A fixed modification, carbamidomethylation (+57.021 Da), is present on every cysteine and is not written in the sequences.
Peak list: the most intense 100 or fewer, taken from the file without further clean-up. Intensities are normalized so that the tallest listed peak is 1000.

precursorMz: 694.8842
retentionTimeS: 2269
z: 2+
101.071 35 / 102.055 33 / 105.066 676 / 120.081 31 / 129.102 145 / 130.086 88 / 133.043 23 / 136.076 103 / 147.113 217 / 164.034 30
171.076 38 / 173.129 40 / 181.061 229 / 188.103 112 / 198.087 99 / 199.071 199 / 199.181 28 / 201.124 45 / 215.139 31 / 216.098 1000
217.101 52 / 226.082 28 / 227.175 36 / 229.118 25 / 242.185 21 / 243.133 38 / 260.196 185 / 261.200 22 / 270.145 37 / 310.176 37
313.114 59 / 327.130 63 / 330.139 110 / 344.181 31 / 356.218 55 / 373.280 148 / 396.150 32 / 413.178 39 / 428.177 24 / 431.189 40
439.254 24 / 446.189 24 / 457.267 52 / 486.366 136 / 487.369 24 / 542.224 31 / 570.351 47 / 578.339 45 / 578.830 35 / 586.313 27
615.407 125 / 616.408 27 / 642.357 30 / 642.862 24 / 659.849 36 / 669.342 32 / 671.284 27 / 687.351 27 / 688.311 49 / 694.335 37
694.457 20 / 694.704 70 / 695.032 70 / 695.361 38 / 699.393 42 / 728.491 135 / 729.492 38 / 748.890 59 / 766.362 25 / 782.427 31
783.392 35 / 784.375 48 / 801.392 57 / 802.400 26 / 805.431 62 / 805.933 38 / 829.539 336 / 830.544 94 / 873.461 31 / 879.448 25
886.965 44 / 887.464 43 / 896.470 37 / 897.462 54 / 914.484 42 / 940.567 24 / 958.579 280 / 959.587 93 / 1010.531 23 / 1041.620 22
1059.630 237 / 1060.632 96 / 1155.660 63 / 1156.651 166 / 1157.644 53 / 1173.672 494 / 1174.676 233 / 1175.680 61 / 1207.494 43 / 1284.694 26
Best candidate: SQNTETLELLLK
Conf.: almost certain, 99%
Elemental formula: C60H105N15O22; Calculated monoisotopic mass: 1387.7559 Da; Explained intensity: 67%; Cleavages seen: 10 of 11; From protein: Poly(A) RNA polymerase, mitochondrial (MTPAP, Q9NVV4); Position in protein: 431-442; Species: Homo sapiens; Residues the ladder does not order: S1-Q2
Ions assigned: y1 147.113 | y2 260.196 | y3 373.280 | y4 486.366 | y5 615.407 | y6 728.491 | y7 829.539 | y8 958.579 | y9 1059.630 | y10 1173.672 | b2 216.098 | b3 330.139 | b4 431.189 | y1-H2O 129.102 | y1-NH3 130.086 | y2-H2O 242.185 | y8-H2O 940.567 | y9-H2O 1041.620 | y10-H2O 1155.660 | y10-NH3 1156.651 | y10-H2O++ 578.339 | y10-NH3++ 578.830 | y11-NH3 1284.694 | y11-H2O++ 642.357 | b2-H2O 198.087 | b2-NH3 199.071 | b3-NH3 313.114 | b4-H2O 413.178 | b5-H2O 542.224 | a2 188.103 | internal LL-CO 199.181 | internal TL 215.139 | internal LL 227.175 | internal LE 243.133 | internal ETL 344.181 | internal LEL 356.218 | internal NTET 446.189 | internal TLEL 457.267 | imm(Q) 101.071 | imm(E) 102.055 | b2 isotope 217.101 | y2 isotope 261.200 | y4 isotope 487.369 | y5 isotope 616.408 | y11-H2O++ isotope 642.862 | y6 isotope 729.492 | y7 isotope 830.544 | y8 isotope 959.587 | y9 isotope 1060.632 | y10 isotope 1174.676 | y10 2nd isotope 1175.680

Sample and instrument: The biological source of the sample is Homo sapiens. The sample: run type: fraction series; strain: Hep3B; material: cells; health: hepatocellular carcinoma; method: Q Exactive, data-dependent LC-MS/MS; fraction: fraction 5. Precursor fragmentation: HCD.